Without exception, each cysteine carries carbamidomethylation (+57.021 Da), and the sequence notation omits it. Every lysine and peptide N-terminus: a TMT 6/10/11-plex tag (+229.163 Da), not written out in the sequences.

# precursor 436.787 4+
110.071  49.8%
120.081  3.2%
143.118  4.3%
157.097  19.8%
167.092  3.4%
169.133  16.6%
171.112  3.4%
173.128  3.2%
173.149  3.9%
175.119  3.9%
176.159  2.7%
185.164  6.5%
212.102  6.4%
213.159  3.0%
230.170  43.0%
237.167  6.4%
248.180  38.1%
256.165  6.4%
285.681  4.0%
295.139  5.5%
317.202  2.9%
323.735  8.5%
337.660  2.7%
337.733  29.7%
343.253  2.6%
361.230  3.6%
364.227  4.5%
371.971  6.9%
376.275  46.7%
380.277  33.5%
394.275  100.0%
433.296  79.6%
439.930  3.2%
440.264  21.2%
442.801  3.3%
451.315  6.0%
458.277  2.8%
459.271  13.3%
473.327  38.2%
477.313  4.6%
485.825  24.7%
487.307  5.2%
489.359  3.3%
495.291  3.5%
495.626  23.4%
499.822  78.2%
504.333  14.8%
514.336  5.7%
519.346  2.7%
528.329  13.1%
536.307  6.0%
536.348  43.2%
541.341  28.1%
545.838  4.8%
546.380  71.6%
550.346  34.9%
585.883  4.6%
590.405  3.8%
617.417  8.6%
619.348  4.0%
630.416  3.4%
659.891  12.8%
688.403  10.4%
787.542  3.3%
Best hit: SKLPNTVLGK
Est. probability: 99%
PTMs: only the fixed ones | Monoisotopic mass: 1743.1227 Da | Share of listed intensity explained: 51% | Backbone bonds with an ion: 9 of 9 | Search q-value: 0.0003 | Protein match: EH domain-containing protein 1 (Ehd1, Q9WVK4) | Location: 474-483 | Organism: Mus musculus | Measured neutral mass: 1743.119 Da
Peaks accounted for: LG-CO internal 143.118, LG internal 171.112, VL-CO internal 185.164, PN internal 212.102, VL internal 213.159, whole tag 230.170, b1 317.202, b2(2+) 337.733, y1 376.275, b3(2+) 394.275, y2 433.296, b4(2+) 442.801, b5(2+) 499.822, b6-H2O(2+) 541.341, y3 546.380, b6(2+) 550.346, b3 787.542

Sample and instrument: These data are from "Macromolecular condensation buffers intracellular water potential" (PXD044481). Biological source: Mus musculus. Experimental condition: material: primary lung fibroblasts; tmt channels: control, hypoosmotic, hyperosmotic, low temperature, high temperature (duplicates) mixed in one run. The digest was prepared with trypsin. Instrument and fragmentation method: Q Exactive, HCD.